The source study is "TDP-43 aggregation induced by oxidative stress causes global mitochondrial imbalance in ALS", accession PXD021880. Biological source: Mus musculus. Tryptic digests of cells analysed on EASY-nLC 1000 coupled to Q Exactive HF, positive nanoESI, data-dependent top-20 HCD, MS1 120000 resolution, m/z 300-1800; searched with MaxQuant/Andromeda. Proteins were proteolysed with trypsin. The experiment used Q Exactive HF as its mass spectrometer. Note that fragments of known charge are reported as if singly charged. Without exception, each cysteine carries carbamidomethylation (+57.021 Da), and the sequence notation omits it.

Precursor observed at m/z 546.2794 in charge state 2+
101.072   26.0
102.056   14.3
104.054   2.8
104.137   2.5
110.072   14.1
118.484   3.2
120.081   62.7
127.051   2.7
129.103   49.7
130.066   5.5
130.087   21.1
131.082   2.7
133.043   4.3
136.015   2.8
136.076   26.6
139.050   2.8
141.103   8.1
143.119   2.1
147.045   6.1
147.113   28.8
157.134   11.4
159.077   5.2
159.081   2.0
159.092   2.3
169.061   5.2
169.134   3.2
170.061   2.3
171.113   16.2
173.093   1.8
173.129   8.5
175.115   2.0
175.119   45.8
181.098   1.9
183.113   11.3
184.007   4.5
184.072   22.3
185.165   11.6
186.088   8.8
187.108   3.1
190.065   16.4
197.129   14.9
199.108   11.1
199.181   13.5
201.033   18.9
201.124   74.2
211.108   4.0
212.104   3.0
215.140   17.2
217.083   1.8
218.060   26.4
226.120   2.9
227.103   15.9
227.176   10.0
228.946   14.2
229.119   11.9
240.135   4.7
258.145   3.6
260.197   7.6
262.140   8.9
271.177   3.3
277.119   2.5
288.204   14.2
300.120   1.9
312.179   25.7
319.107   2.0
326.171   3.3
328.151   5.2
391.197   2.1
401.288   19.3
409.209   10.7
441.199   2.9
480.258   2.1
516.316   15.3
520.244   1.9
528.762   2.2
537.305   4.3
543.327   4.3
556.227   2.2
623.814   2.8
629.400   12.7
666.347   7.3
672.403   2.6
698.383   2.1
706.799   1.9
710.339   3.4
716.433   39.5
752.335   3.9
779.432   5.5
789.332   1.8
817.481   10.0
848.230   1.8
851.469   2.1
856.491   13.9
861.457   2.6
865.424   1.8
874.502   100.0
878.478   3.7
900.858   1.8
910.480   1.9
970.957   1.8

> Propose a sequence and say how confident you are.
GCGTSLDLLR
P(correct): 99%

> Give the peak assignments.
| m/z | ion |
|---|---|
| 175.119 | y1 |
| 288.204 | y2 |
| 401.288 | y3 |
| 516.316 | y4 |
| 629.400 | y5 |
| 716.433 | y6 |
| 817.481 | y7 |
| 874.502 | y8 |
| 218.060 | b2 |
| 271.177 | y2-17 |
| 856.491 | y8-18 |
| 190.065 | a2 |
| 319.107 | internal CGT |
| 133.043 | Imm-C(cam) |

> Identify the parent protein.
Large ribosomal subunit protein uL15m (Mrpl15, Q9CPR5), residues 7 to 16.